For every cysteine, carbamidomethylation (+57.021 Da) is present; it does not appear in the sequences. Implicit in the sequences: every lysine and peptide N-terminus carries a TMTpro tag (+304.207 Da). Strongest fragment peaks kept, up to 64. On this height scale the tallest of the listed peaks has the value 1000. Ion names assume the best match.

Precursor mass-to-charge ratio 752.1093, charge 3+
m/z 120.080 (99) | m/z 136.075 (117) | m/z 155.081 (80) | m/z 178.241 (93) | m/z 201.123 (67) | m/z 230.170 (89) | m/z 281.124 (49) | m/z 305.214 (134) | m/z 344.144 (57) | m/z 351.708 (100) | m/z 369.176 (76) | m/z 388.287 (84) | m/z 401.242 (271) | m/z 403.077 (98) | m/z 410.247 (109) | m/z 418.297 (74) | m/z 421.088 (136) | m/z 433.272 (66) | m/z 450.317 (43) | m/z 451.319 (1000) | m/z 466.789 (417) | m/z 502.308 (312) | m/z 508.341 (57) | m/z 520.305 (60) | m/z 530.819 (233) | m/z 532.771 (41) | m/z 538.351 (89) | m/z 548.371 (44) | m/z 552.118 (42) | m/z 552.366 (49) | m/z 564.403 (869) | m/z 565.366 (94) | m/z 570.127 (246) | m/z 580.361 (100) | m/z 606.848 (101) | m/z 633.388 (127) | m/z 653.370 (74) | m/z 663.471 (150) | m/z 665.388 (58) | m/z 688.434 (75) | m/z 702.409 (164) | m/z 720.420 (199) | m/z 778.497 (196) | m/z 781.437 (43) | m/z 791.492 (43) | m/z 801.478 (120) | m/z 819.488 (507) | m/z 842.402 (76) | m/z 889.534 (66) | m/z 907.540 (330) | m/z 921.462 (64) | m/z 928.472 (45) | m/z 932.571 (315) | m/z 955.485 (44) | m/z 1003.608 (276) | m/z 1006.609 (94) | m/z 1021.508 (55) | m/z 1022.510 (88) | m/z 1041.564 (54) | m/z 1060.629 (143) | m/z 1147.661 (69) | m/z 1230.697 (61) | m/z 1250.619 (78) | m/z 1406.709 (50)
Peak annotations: 201.123 int SI; 305.214 intact tag; 344.144 int VED; 433.272 b1; 451.319 y1; 520.305 b2; 564.403 y2; 633.388 b3; 663.471 y3; 702.409 b4-18; 720.420 b4; 778.497 y4; 791.492 a5; 801.478 b5-18; 819.488 b5; 889.534 y5-18; 907.540 y5; 932.571 b6; 1003.608 b7; 1006.609 y6; 1060.629 b8; 1147.661 b9; 1230.697 b10-18
First choice: QSISVLAGSTVEDVLK, probability 99%
Modifications: only the fixed ones
Chemical formula: C87[13C]14H174N20[15N]4O32
Theoretical neutral mass: 2253.3077 Da
Error: -0.7 ppm
Matched intensity: 55%
Backbone bonds with an ion: 15 of 15
Stretches of unproven order: none

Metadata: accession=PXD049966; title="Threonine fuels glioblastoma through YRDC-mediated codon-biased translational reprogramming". The material is from Homo sapiens. Proteolysis: trypsin. Fragmentation: HCD; instrument: Orbitrap Fusion Lumos.